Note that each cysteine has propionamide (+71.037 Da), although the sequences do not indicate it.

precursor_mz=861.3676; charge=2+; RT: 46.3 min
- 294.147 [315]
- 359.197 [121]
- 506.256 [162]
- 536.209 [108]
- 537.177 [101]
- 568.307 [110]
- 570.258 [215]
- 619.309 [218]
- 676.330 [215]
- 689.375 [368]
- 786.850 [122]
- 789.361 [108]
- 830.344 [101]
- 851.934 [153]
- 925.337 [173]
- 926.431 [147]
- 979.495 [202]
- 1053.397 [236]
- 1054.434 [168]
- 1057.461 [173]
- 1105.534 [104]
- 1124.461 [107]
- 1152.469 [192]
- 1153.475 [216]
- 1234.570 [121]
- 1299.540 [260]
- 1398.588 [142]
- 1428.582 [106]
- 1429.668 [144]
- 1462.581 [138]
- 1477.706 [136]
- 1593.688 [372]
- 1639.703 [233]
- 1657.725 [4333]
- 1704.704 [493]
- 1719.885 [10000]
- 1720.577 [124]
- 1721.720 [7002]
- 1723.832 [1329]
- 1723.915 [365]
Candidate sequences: {"KMEM[Oxidation]EMEQVFEM[Oxidation]K": "85%"}
Elemental formula: C71H116N16O25S4 | Theoretical neutral mass: 1720.7180 Da | Precursor error: +1.5 ppm | Bonds covered: 8 of 12 | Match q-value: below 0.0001 | Protein's organism: Homo sapiens | Measured neutral mass: 1720.721 Da
Explained peaks:
- 294.147 [315] (y2)
- 359.197 [121] (unknown)
- 506.256 [162] (y4-CH4SO)
- 536.209 [108] (unknown)
- 537.177 [101] (unknown)
- 568.307 [110] (unknown)
- 570.258 [215] (y4)
- 619.309 [218] (unknown)
- 676.330 [215] (unknown)
- 689.375 [368] (unknown)
- 786.850 [122] (unknown)
- 789.361 [108] (unknown)
- 830.344 [101] (unknown)
- 851.934 [153] (unknown)
- 925.337 [173] (b7)
- 926.431 [147] (y7)
- 979.495 [202] (unknown)
- 1053.397 [236] (b8)
- 1054.434 [168] (unknown)
- 1057.461 [173] (y8)
- 1105.534 [104] (unknown)
- 1124.461 [107] (unknown)
- 1152.469 [192] (b9)
- 1153.475 [216] (b9 iso1)
- 1234.570 [121] (unknown)
- 1299.540 [260] (b10)
- 1398.588 [142] (y11-CH4SO)
- 1428.582 [106] (b11)
- 1429.668 [144] (unknown)
- 1462.581 [138] (y11)
- 1477.706 [136] (unknown)
- 1593.688 [372] (unknown)
- 1639.703 [233] (unknown)
- 1657.725 [4333] (unknown)
- 1704.704 [493] (unknown)
- 1719.885 [10000] (unknown)
- 1720.577 [124] (unknown)
- 1721.720 [7002] (p)
- 1723.832 [1329] (unknown)
- 1723.915 [365] (unknown)

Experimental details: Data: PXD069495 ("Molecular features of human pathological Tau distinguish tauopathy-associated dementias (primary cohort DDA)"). Species of origin: Homo sapiens. The digest was prepared with trypsin. Acquisition was done on timsTOF Pro.